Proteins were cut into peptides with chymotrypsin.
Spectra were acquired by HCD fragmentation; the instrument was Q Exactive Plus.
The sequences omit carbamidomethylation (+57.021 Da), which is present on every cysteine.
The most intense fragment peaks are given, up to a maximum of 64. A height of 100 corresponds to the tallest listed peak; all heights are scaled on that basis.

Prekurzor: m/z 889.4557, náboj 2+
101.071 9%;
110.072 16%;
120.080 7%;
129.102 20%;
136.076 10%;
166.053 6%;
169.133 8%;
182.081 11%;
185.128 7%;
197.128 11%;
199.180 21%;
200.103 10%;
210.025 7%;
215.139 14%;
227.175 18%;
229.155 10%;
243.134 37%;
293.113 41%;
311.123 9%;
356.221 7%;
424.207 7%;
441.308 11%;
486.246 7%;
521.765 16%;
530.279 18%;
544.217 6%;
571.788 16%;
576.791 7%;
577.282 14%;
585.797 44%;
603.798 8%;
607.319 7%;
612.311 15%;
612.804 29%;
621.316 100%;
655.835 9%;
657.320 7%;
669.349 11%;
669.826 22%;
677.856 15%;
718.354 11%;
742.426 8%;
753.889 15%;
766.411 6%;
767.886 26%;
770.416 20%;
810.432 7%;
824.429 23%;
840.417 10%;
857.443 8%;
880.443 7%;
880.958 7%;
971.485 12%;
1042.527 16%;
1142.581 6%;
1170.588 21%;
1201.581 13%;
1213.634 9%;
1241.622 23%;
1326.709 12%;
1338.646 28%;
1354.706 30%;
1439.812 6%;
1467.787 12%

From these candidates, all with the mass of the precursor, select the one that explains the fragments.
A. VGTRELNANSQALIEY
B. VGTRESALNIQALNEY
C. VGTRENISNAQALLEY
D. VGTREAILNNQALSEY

C (VGTRENISNAQALLEY). b and y ions with a match: 13 for A, 3 for B, 16 for C and 3 for D.

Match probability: 0.99
Peak labels:
  182.081 y1 +Y
  311.123 y2 +E
  424.207 y3 +L
  770.416 b7
  857.443 b8 +S
  971.485 b9 +N
  486.246 b9^2
  1042.527 b10 +A
  521.765 b10^2
  1170.588 b11 +Q
  585.797 b11^2
  1241.622 b12 +A
  621.316 b12^2
  1354.706 b13 +L
  677.856 b13^2
  1467.787 b14 +L
  293.113 y2-H2O
  840.417 b8-NH3
  576.791 b11-H2O^2
  577.282 b11-NH3^2
  612.311 b12-H2O^2
  612.804 b12-NH3^2
  669.349 b13-NH3^2
  129.102 a2
  1213.634 a12
  1326.709 a13
  880.443 precursor-H2O^2
  185.128 AL internal
  199.180 LL-CO internal
  200.103 AQ internal
  215.139 LE-CO internal
  227.175 LL internal
  243.134 LE internal
  101.071 imm(Q)
  136.076 imm(Y)